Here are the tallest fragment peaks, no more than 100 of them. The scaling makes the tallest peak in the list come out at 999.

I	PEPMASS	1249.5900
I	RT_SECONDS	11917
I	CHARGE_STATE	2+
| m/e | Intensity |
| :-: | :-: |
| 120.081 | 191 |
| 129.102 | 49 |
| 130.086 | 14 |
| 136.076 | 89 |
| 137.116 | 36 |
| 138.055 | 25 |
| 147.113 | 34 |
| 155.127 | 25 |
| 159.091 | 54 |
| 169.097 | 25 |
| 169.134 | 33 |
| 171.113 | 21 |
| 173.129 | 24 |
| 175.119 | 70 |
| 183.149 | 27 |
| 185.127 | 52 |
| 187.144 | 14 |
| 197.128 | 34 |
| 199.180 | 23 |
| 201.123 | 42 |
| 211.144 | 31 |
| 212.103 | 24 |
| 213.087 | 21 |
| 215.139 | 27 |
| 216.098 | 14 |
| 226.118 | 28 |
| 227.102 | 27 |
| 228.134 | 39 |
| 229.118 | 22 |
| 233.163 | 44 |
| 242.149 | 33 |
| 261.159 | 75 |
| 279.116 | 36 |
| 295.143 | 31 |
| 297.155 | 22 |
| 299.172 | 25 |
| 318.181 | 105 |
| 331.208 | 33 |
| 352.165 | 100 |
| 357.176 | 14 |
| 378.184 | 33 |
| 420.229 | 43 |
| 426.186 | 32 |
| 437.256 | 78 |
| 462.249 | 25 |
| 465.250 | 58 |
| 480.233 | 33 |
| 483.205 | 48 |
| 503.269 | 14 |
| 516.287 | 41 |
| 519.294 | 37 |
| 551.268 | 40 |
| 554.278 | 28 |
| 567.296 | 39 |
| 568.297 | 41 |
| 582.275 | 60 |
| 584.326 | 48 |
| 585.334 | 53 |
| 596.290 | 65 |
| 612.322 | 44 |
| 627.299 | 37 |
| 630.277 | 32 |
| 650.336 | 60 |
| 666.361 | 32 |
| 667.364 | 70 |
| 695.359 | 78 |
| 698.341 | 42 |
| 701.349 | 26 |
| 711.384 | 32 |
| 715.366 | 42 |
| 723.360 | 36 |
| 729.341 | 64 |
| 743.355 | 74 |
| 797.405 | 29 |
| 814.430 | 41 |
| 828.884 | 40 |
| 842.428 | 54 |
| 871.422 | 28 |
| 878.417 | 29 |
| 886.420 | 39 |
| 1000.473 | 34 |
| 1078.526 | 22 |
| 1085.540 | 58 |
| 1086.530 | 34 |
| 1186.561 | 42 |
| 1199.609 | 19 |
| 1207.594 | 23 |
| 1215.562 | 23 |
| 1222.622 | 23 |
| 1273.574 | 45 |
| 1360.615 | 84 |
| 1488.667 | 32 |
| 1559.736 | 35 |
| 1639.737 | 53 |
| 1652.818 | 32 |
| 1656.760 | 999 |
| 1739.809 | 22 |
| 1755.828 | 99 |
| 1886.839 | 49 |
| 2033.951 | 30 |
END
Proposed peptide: FLGFFMVPAQSSWNYNFMGVR
Probability: 0.99
Formula: C119H164N28O28S2; Theoretical neutral mass: 2497.1711 Da; Precursor mass error: -2.3 ppm; Cleavages seen: 16 of 20; Species: Homo sapiens; Neutral mass: 2497.165 Da
Assigned peaks: y14+ = 1656.760 | immonium F = 120.081 | b3+ = 318.181 | int. GFF = 352.165 | y15+ = 1755.828 | immonium Y = 136.076 | y11+ = 1360.615 | a4+ = 437.256 | b2+ = 261.159 | b6+ = 743.355 | y1+ = 175.119 | b4+ = 465.250 | b7+ = 842.428 | immonium W = 159.091 | y14-NH3+ = 1639.737 | int. GFFM = 483.205 | a5+ = 584.326 | y10+ = 1273.574 | b5+ = 612.322 | a2+ = 233.163 | a6+ = 715.366 | y9+ = 1186.561 | a7+ = 814.430 | y14++ = 828.884 | y7+ = 886.420 | int. FM = 279.116 | y6+ = 723.360 | int. VP = 197.128 | y8+ = 1000.473 | int. VP-CO = 169.134 | int. FMV = 378.184 | y3+ = 331.208 | int. FFM = 426.186 | y12+ = 1488.667 | int. FF = 295.143 | y17+ = 2033.951 | y15++ = 878.417 | int. PA = 169.097 | y4+ = 462.249 | b11-H2O+ = 1207.594 | int. PAQ = 297.155 | int. LG = 171.113 | int. QS = 216.098

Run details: Biological source: Homo sapiens. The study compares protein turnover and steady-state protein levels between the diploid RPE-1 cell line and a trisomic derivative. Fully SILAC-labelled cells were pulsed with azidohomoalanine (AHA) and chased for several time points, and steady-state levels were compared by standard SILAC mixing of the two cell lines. Conditions of this sample: material: cells. The digesting enzyme was trypsin. Note that fragmentation was by HCD.